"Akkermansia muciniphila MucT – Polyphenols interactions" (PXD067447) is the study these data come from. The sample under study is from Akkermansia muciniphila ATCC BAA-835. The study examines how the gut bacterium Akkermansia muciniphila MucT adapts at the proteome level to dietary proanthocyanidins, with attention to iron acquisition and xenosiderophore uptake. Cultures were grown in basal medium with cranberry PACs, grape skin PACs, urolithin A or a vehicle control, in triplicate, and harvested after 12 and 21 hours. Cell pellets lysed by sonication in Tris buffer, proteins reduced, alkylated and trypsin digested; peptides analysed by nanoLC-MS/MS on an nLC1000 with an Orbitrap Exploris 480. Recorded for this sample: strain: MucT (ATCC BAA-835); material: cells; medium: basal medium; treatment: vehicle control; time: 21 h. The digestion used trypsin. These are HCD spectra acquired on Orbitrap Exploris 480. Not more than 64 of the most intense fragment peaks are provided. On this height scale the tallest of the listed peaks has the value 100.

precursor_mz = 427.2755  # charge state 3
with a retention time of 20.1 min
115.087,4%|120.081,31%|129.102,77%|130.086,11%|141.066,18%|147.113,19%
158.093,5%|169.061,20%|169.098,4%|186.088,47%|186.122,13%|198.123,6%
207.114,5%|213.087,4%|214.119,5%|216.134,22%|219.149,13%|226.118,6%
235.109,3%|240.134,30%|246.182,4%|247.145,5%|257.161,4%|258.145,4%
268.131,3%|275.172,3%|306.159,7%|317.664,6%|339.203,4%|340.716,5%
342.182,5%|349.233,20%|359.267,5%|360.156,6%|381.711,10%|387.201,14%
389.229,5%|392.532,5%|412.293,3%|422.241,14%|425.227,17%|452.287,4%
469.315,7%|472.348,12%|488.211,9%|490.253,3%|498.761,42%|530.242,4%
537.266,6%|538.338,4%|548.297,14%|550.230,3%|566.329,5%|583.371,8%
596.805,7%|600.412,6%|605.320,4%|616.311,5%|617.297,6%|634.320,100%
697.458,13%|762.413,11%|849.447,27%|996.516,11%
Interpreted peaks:
147.113,y1 +K
246.182,y2 +V
359.267,y3 +L
472.348,y4 +L
600.412,y5 +Q
697.458,y6 +P
349.233,y6++
412.293,b4
469.315,b5 +G
129.102,y1-H2O
130.086,y1-NH3
452.287,b5-NH3
566.329,b6-NH3
Proposed sequence: KVIAGNPQLLVK
Reliability: 0.99
Modifications: none
Chemical formula: C59H106N16O15
Monoisotopic mass: 1278.8024 Da
Share of listed intensity explained: 23%
Bond coverage: 8 of 11
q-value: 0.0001
Organism: Akkermansia muciniphila
Precursor neutral mass: 1278.805 Da
Order not fixed by the main ion series: K1-A4
Probable co-eluting peptide: ANVFSKPDFQK, 3+, precursor 427.56. Ions: b2 186.088, y2 275.172, y3 422.241, y4 537.266, y5 634.320, y6 762.413, y7 849.447, y8 996.516